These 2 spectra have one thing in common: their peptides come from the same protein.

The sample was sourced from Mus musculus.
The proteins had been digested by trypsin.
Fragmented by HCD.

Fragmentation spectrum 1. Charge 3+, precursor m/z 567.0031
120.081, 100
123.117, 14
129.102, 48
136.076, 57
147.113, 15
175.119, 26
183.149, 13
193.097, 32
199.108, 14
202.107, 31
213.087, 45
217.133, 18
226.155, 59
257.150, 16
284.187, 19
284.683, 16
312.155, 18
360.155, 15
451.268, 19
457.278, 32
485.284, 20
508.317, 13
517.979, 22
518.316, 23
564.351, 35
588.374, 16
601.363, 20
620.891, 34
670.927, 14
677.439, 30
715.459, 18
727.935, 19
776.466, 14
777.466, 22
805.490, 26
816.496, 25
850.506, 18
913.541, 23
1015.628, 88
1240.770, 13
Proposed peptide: FPDVPKPLQILYIR
Confidence: 0.99
Peak identities: imm F 120.081, imm Y 136.076, y1 175.119, int PD 213.087, a2 217.133, int PK 226.155, int PDV 312.155, b3 360.155, y3 451.268, y8 2+ 508.317, y13 3+ 517.979, y13 3+ 13C 518.316, y4 564.351, y10 2+ 620.891, y5 677.439, y12 2+ 727.935, y13 2+ 776.466, y6 805.490, y8 1015.628, y10 1240.770

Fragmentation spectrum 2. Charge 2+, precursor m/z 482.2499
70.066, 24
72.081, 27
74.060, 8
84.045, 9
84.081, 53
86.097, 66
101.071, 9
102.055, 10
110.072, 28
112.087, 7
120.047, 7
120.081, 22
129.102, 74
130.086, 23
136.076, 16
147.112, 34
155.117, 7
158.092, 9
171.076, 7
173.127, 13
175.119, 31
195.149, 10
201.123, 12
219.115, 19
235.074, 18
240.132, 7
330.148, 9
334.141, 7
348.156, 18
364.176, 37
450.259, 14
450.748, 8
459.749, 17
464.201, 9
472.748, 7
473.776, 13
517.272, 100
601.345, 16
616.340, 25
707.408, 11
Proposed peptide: LSM[+15.9949]VPSSAR
Confidence: 0.98
Peak identities: imm P 70.066, imm V 72.081, imm L/I 86.097, imm R-NH3 112.087, y1-NH3 158.092, a2 173.127, y1 175.119, b2 201.123, b3-H2O 330.148, int SM[+15.9949]V 334.141, b3 348.156, y5 517.272, y6 616.340

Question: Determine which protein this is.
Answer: FAD synthase (Flad1, Q8R123).

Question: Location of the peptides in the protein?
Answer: LSMVPSSAR (125-133), FPDVPKPLQILYIR (329-342).

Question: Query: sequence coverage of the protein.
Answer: That is 23 of 492 residues, so 5%.